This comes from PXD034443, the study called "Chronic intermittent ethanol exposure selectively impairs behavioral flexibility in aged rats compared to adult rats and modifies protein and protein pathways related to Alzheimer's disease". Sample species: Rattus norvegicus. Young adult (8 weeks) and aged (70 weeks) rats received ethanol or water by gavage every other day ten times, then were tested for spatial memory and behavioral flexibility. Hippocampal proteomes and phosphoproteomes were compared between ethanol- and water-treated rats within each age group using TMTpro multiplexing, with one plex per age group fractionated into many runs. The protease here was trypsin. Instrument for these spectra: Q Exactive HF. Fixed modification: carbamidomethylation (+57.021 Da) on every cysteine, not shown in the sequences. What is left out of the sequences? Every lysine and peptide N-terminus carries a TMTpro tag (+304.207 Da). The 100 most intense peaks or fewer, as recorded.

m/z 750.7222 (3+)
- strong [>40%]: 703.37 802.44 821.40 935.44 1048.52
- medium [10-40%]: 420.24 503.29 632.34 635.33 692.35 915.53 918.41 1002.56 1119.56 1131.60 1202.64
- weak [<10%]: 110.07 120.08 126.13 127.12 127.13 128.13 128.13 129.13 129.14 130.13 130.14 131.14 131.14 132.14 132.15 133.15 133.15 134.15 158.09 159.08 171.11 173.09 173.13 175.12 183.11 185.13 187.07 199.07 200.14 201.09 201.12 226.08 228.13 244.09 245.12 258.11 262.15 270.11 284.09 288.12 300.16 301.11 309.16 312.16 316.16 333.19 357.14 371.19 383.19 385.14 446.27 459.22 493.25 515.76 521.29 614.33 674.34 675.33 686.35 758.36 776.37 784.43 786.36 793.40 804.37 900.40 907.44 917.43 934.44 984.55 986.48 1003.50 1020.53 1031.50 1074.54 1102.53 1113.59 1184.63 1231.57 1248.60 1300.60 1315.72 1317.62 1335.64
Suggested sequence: DTNGENIAESLVAEGLASR - firm
Molecular formula: C87[13C]7H157N25[15N]2O36; Calculated mass: 2249.1460 Da; Error: -0.5 ppm; Matched intensity: 94%; Bonds covered: 18 of 18; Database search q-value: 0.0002; From protein: Staphylococcal nuclease domain-containing protein 1 (Snd1, Q66X93); Taxon: Rattus norvegicus; Neutral mass: 2249.145 Da
Peak identities: {"175.12": "y(1)", "262.15": "y(2)", "333.19": "y(3)", "446.27": "y(4)", "503.29": "y(5)", "632.34": "y(6)", "703.37": "y(7)", "802.44": "y(8)", "915.53": "y(9)", "1002.56": "y(10)", "1131.60": "y(11)", "1202.64": "y(12)", "1315.72": "y(13)", "420.24": "b(1)", "521.29": "b(2)", "635.33": "b(3)", "692.35": "b(4)", "821.40": "b(5)", "935.44": "b(6)", "1048.52": "b(7)", "1119.56": "b(8)", "1248.60": "b(9)", "1335.64": "b(10)", "158.09": "y(1)-NH3", "245.12": "y(2)-NH3", "316.16": "y(3)-NH3", "614.33": "y(6)-H2O", "686.35": "y(7)-NH3", "784.43": "y(8)-H2O", "984.55": "y(10)-H2O", "1113.59": "y(11)-H2O", "1184.63": "y(12)-H2O", "907.44": "y(18)-NH3²⁺", "674.34": "b(4)-H2O", "675.33": "b(4)-NH3", "804.37": "b(5)-NH3", "917.43": "b(6)-H2O", "918.41": "b(6)-NH3", "1031.50": "b(7)-NH3", "1102.53": "b(8)-NH3", "1231.57": "b(9)-NH3", "1317.62": "b(10)-H2O", "793.40": "a(5)", "1020.53": "a(7)", "159.08": "int(AS)", "171.11": "int(VA)", "173.09": "int(AE-CO)", "173.13": "int(SL-CO)", "183.11": "int(SL-H2O)", "185.13": "int(IA)", "187.07": "int(GE)", "200.14": "int(NI-CO)", "201.09": "int(AE)", "201.12": "int(SL)", "226.08": "int(EN-H2O)", "228.13": "int(NI)", "244.09": "int(EN)", "258.11": "int(AEG)", "270.11": "int(AES-H2O)", "288.12": "int(AES)", "300.16": "int(VAE)", "301.11": "int(NGE)", "371.19": "int(AEGL)", "126.13": "reporter", "127.12": "reporter", "127.13": "reporter", "128.13": "reporter", "128.13": "reporter", "129.13": "reporter", "129.14": "reporter", "130.13": "reporter", "130.14": "reporter", "131.14": "reporter", "131.14": "reporter", "132.14": "reporter", "132.15": "reporter", "133.15": "reporter", "133.15": "reporter", "134.15": "reporter"}